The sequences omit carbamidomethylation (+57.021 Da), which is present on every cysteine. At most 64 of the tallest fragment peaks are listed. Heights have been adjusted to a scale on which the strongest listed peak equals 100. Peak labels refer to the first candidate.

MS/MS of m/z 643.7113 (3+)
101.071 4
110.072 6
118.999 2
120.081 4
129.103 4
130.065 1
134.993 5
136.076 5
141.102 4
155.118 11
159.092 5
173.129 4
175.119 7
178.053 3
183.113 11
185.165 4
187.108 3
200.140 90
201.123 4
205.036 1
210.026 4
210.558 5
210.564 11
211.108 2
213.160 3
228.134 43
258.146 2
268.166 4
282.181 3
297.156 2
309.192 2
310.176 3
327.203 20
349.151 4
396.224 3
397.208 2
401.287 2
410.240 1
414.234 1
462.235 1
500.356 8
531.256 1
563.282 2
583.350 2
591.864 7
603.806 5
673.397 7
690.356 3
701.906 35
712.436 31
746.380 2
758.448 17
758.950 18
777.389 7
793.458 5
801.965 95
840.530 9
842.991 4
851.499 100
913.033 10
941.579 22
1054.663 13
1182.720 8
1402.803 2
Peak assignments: y(1)+ +R = 175.119; y(3)+ +IL = 401.287; y(4)+ +V = 500.356; y(6)+ +PD = 712.436; y(7)+ +K = 840.530; y(8)+ +T = 941.579; y(9)+ +L = 1054.663; y(10)+ +Q = 1182.720; y(10)++ = 591.864; y(11)++ +Y = 673.397; y(12)+ +G = 1402.803; y(12)++ = 701.906; y(13)++ +L = 758.448; y(14)++ +S = 801.965; y(15)++ +V = 851.499; b(2)+ +NL = 228.134; b(3)+ +V = 327.203; b(4)+ +S = 414.234; y(10)-NH3++ = 583.350; y(14)-NH3++ = 793.458; y(15)-NH3++ = 842.991; b(2)-NH3+ = 211.108; b(3)-H2O+ = 309.192; b(3)-NH3+ = 310.176; b(4)-H2O+ = 396.224; b(4)-NH3+ = 397.208; a(2)+ = 200.140; int(SL-CO) = 173.129; int(SL-H2O) = 183.113; int(LV-CO) = 185.165; int(VS) = 187.108; int(SL) = 201.123; int(LV) = 213.160; int(SLG) = 258.146; int(GYQ) = 349.151; int(LGYQ) = 462.235; imm(Q) = 101.071; imm(Y) = 136.076; y(13)++ 13C = 758.950
Peptide call: NLVSLGYQLTKPDVILR [99%]
Modified residues: none; Matched intensity: 85%; Bond coverage: 13 of 16; Taxon: Homo sapiens; Neutral mass: 1928.112 Da; Order not fixed by the main ion series: N1-L2, P12-D13

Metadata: Organism(s): Homo sapiens. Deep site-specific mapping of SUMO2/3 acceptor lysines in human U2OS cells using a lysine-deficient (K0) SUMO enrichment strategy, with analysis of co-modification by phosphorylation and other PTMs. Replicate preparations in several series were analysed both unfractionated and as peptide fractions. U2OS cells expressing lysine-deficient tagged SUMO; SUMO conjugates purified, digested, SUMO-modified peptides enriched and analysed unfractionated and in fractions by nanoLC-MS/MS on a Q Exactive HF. Sample details: strain: U2OS; material: cells; method: Q Exactive HF. Protease: trypsin. Peptides were fragmented with HCD.